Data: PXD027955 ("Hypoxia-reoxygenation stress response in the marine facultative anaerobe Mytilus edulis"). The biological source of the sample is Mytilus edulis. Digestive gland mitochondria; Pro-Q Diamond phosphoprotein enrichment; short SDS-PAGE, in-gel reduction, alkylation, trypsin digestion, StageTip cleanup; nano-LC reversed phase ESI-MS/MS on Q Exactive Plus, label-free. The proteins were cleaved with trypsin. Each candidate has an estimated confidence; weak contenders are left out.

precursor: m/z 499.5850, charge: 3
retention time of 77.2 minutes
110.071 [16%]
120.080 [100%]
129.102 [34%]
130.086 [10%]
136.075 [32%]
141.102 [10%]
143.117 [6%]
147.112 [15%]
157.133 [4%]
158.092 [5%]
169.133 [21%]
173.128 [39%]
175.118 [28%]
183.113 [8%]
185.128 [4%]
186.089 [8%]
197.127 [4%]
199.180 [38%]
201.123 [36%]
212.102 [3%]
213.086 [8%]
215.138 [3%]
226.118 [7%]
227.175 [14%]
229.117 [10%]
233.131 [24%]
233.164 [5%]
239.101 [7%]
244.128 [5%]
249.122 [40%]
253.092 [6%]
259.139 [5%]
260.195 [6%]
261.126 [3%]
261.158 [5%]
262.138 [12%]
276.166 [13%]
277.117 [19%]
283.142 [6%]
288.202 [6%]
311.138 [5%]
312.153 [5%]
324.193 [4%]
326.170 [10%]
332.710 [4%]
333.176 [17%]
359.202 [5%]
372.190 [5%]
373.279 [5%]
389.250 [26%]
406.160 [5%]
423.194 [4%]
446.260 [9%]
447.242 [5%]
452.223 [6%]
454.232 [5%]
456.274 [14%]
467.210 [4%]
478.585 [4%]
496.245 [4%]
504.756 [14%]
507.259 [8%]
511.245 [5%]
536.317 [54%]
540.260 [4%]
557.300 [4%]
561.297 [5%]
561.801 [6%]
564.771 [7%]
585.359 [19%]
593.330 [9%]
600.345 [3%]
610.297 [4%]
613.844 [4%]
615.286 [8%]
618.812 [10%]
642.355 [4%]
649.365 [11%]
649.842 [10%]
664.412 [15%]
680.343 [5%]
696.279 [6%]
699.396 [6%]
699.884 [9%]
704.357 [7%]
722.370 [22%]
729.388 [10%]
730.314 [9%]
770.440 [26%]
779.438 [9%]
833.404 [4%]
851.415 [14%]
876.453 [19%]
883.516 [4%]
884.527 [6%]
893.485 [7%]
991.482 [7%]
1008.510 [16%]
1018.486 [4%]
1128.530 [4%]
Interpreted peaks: 175.118 (y1), 276.166 (y2), 389.250 (y3), 536.317 (y4), 664.412 (y5), 332.710 (y5++), 779.438 (y6), 893.485 (y7), 447.242 (y7++), 1008.510 (y8), 504.756 (y8++), 561.297 (y9++), 618.812 (y10++), 261.126 (b2), 158.092 (y1-NH3), 259.139 (y2-NH3), 324.193 (y5-NH3++), 876.453 (y7-NH3), 991.482 (y8-NH3), 496.245 (y8-NH3++), 610.297 (y10-NH3++), 197.127 (b2-CH4SO), 312.153 (b3-CH4SO), 233.131 (a2), 120.080 (immonium F), 561.801 (y9++ iso1)
Putative peptide: M(+15.99)IDIDNDKFLTR, 99%
Calculated mass: 1495.7341 Da; Precursor mass error: -0.6 ppm; Matched intensity: 34%; Cleavages seen: 10 of 11; Protein match: peptidylprolyl isomerase (MEDL_39664, A0A8S3T477); Location: 100-111; Organism: Mytilus edulis; Order not shown by the fragments: M1-I2